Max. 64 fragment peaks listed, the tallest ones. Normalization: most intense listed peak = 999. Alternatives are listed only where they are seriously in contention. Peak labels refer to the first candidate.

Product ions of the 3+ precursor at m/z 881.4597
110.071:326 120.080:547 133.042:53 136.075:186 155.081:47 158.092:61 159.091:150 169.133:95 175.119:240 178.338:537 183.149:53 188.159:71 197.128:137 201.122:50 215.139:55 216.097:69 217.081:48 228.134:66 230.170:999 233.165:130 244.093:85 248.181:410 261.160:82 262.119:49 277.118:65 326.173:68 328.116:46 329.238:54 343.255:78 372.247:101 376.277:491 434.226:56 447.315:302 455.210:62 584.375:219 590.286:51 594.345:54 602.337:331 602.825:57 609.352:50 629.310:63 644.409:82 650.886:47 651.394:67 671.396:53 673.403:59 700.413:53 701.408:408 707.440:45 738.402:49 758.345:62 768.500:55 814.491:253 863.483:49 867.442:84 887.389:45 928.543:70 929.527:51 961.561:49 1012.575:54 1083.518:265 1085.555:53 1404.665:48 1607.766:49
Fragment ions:
| m/z | ion |
|---|---|
| 175.119 | y1 +R |
| 629.310 | y5 |
| 758.345 | y6 +E |
| 887.389 | y7 +E |
| 1083.518 | y9 +PV |
| 1085.555 | y18++ |
| 602.337 | b4 |
| 701.408 | b5 +V |
| 814.491 | b6 +L |
| 961.561 | b7 +F |
| 158.092 | y1-NH3 |
| 590.286 | y10-NH3++ |
| 326.173 | PVE internal |
| 120.080 | imm(F) |
| 136.075 | imm(Y) |
| 230.170 | cleaved tag |
Best hit: [+229.1629]-SGVEVLFNELEIPVEEYSFGR
Confidence: 0.99
Other contenders: nothing close
Modified residues: a TMT 6/10/11-plex tag on the N-terminus; Calculated monoisotopic mass: 2641.3478 Da; Mass error: +3.6 ppm; Matched intensity: 42%; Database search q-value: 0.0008; Precursor neutral mass: 2641.357 Da; Residues whose order the peaks leave open: S1-V3, N8-I12, P13-V14, Y17-G20

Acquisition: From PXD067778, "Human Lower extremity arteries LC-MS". Species sampled: Homo sapiens. Sample conditions: material: lower extremity artery. Digestion protease: trypsin. MS2 spectra: HCD, acquired on TripleTOF 5600.